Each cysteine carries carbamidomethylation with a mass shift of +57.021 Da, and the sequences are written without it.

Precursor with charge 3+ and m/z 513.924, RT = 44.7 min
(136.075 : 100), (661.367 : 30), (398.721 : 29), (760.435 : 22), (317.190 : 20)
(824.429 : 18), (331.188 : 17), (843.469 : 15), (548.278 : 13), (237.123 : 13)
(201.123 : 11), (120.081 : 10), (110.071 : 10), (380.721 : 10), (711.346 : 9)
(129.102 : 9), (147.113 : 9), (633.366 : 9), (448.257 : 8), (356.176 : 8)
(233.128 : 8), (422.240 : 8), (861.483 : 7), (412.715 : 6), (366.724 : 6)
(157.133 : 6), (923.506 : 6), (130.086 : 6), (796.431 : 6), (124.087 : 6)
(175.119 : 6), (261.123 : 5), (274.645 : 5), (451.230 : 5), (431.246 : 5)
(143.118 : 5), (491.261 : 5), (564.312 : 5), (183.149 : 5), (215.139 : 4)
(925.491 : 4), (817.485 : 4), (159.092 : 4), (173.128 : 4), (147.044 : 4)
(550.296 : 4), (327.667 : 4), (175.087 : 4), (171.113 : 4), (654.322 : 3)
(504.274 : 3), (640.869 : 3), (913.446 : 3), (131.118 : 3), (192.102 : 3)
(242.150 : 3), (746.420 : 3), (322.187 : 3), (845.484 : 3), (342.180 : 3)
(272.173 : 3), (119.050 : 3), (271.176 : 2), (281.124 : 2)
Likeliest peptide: ELFCELSPLEFR
Match confidence: 0.98
Modifications: only the fixed ones
Monoisotopic mass: 1538.7439 Da
Intensity explained: 20%
Bond coverage: 6 of 11
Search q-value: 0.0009
Taxon: Homo sapiens
Observed mass: 1538.750 Da
Annotated peaks:
120.081,F immonium
175.119,y1
215.139,a2
322.187,y2
331.188,y5(2+)
422.240,y7-H2O(2+)
431.246,y7(2+)
451.230,y3
564.312,y4
661.367,y5
843.469,y7-H2O
861.483,y7

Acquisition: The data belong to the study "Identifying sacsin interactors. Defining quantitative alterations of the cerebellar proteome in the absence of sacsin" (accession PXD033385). The study covers Homo sapiens and Mus musculus. The study asks what sacsin, the protein lost in the neurodegenerative ataxia ARSACS, does in neurons. Endogenous sacsin was immunoprecipitated from SH-SY5Y cells differentiated into neurons, with SACS knockout cells as the negative control, to find its interactors. Label-free proteomics compared cerebella of 5-month-old Sacs knockout and wild-type mice (3 each, each injected twice). The sample: strain: C57BL/6; material: cerebellum; genotype: Sacs knockout; extract: whole tissue lysate (8 M urea); method: Orbitrap Exploris 480. Proteolysis was carried out with trypsin. These are HCD spectra.